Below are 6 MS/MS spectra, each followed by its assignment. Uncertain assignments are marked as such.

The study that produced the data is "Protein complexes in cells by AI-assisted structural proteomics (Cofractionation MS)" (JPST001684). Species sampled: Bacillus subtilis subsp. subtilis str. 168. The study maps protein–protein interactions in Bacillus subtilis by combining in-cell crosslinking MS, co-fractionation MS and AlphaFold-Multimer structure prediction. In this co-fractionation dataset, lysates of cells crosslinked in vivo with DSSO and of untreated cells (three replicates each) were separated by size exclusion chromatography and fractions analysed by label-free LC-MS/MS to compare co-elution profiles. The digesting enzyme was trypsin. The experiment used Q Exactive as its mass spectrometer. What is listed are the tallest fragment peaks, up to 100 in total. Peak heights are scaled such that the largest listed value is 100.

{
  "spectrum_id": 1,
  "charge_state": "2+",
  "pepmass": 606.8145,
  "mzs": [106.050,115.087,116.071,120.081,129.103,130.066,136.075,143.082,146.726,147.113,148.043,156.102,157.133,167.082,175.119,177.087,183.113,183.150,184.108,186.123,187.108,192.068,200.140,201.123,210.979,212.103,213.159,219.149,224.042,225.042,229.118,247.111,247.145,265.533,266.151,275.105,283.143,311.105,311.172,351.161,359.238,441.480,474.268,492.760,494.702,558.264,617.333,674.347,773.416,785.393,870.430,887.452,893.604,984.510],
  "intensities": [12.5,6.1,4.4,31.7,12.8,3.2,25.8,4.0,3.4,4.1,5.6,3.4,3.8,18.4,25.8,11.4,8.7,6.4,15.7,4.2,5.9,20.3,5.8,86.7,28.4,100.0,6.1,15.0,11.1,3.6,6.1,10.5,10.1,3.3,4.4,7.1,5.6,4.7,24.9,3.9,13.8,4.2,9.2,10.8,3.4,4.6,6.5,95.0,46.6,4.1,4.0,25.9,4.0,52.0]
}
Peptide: DIPNVGE[Methyl]DALR - 0.85
Annotation:
ion	m/z
y1	175.119
int. PN-CO	184.108
a2	201.123
int. PN	212.103
b2	229.118
int. PNV	311.172
y3	359.238
y4	474.268
y9++	492.760
y6	674.347
y7	773.416
y8-NH3	870.430
y8	887.452
y9	984.510

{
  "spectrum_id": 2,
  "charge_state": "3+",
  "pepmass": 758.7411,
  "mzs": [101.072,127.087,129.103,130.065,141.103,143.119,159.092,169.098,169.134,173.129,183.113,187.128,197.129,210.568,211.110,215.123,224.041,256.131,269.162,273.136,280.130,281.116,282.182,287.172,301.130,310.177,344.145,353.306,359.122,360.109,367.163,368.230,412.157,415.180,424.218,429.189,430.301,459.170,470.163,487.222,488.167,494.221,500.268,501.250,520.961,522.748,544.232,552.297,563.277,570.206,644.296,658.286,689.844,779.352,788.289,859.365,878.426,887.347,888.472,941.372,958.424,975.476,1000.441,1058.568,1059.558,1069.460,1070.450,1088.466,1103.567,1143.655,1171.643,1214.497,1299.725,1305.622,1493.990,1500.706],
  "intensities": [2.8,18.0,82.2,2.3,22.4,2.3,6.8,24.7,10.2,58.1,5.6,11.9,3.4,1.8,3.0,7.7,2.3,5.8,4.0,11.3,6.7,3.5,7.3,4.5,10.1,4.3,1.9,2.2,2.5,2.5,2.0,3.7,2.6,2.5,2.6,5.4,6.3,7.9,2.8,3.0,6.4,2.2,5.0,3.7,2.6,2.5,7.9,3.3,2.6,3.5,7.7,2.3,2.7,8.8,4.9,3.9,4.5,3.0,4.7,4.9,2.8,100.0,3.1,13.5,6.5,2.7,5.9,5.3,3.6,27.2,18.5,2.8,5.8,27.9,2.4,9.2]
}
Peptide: IRFPETSGIGIKPVSEE[Methyl]GTSR - 0.30
Annotation:
ion	m/z
b2-NH3++	127.087
y5-H2O++	273.136
int. PETS	415.180
y10++	552.297
y5	563.277
y7	779.352
y8	878.426
b8	888.472
y9	975.476
b10	1058.568
y10	1103.567
a11	1143.655
b11	1171.643
b12	1299.725

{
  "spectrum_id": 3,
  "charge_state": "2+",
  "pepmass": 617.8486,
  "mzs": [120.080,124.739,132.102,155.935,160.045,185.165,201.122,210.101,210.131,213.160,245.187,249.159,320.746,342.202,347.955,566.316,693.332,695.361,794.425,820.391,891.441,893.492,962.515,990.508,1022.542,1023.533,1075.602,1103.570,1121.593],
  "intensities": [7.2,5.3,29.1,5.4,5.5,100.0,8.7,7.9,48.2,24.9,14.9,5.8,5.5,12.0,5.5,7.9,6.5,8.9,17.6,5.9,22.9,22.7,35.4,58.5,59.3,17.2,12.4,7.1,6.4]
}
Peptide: LVEVVEEAVII with a sodium ion in place of a proton (+21.982 Da) (unlocalised) - 0.90
Annotation:
ion	m/z
y1	132.102
a2	185.165
b2	213.160
y2	245.187
b3	342.202
y5	566.316
y6	695.361
y7	794.425
b7	820.391
b8	891.441
y8	893.492
a9	962.515
b9	990.508
y9	1022.542
y10	1121.593

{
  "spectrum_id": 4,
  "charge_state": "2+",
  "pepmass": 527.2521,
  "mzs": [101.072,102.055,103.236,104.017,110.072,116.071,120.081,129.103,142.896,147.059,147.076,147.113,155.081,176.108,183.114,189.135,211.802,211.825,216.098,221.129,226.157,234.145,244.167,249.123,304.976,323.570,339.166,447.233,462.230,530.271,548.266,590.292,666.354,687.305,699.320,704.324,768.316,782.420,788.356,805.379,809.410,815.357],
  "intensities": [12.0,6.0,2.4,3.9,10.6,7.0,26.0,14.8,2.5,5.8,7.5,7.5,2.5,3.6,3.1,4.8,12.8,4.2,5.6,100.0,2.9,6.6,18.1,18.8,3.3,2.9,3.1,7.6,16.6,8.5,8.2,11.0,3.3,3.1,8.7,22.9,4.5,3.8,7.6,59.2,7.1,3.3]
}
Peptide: TFTNQSGER[Methyl] - 0.70; else TFTNQSGE[Methyl]R - 0.20
The fragments leave the site open.
Annotation under the best match:
ion	m/z
immonium Q	101.072
immonium E	102.055
immonium F	120.081
y1	189.135
int. TN	216.098
a2	221.129
b2	249.123
y4	462.230
y5	590.292
y6-NH3	687.305
y6	704.324
y7-NH3	788.356
y7	805.379

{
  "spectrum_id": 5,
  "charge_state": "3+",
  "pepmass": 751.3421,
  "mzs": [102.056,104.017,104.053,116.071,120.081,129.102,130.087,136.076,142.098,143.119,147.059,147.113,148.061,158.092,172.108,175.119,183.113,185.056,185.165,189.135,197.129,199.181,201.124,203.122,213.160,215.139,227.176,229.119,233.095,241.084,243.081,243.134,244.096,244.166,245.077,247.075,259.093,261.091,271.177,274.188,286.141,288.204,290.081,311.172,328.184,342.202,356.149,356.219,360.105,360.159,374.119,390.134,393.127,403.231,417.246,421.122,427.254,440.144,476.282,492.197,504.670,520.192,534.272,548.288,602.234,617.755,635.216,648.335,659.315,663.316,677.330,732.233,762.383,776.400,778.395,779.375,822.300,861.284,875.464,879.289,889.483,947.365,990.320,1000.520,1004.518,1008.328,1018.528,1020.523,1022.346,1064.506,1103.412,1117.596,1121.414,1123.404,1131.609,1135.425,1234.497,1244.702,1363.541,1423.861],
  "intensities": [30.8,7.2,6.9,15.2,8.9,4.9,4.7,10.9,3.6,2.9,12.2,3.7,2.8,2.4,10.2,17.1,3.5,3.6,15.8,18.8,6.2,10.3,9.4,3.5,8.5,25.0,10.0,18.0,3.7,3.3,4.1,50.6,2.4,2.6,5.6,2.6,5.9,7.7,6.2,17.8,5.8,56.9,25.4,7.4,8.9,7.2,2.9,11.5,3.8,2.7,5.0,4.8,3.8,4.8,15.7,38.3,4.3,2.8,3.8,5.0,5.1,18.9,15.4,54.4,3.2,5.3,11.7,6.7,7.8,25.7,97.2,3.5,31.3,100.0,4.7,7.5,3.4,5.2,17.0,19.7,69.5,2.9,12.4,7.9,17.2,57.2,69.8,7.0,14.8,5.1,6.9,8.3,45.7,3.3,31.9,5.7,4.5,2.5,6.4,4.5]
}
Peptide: C[+71.0371]DMVDDEELLELVEMEVR[+14.0157] - 0.15; else C[+71.0371]DMVDDEELLELVEME[+14.0157]VR - 0.15; else C[+71.0371]DMVDDEELLELVE[+14.0157]MEVR - 0.05
The fragments leave the site open.
Annotation under the best match:
ion	m/z
immonium E	102.056
immonium M	104.053
a1	147.059
a1 isotope	148.061
y1-NH3	172.108
int. LV-CO	185.165
y1	189.135
int. LL-CO	199.181
int. VE-CO	201.124
int. LV	213.160
int. EL-CO	215.139
int. LL	227.176
int. VE	229.119
int. EM-CO	233.095
int. EE-H2O	241.084
int. EM-H2O	243.081
int. EL	243.134
int. DE	245.077
int. DM	247.075
int. EE	259.093
int. EM	261.091
y2-NH3	271.177
y2	288.204
b2	290.081
int. ELV	342.202
int. ELL	356.219
int. DDE	360.105
int. VEM	360.159
int. DEE	374.119
int. EME	390.134
a3	393.127
y3	417.246
b3	421.122
a4	492.197
b4	520.192
y4	548.288
b5	635.216
y5-H2O	659.315
y5	677.330
b6-H2O	732.233
y6	776.400
b7-H2O	861.284
b7	879.289
y7	889.483
b8-H2O	990.320
y8-H2O	1000.520
b8	1008.328
y8	1018.528
b9-H2O	1103.412
b9	1121.414
y9	1131.609
b10	1234.497
y10	1244.702
b11	1363.541

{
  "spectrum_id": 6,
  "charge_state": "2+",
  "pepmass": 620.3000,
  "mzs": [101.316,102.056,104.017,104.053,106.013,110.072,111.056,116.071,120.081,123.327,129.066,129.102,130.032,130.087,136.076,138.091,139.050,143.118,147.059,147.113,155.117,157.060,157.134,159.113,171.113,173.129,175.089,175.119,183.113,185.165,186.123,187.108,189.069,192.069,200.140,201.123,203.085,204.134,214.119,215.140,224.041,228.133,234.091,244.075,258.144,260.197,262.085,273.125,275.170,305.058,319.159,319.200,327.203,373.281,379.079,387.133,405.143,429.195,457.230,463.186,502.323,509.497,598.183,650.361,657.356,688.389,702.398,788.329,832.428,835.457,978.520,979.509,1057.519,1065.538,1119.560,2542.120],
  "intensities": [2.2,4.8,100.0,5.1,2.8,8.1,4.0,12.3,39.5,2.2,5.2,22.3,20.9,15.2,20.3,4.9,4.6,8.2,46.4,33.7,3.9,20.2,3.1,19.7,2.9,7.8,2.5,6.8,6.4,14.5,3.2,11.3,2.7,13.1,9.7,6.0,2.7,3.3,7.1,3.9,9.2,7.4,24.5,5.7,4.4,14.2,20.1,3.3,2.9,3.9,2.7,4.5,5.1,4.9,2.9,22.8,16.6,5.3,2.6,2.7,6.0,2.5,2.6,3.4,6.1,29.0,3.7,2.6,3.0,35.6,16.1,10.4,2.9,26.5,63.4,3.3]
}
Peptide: C[+71.0371]SE[+14.0157]FGEELIK - 0.40
Annotation:
ion	m/z
immonium E	102.056
immonium F	120.081
y1-H2O	129.102
y1-NH3	130.087
a1	147.059
y1	147.113
a2	234.091
b2-H2O	244.075
y2	260.197
b2	262.085
y3	373.281
b3-H2O	387.133
b3	405.143
int. GEEL	429.195
int. FGEE	463.186
y4	502.323
y6	688.389
y7	835.457
y8	978.520
y9	1065.538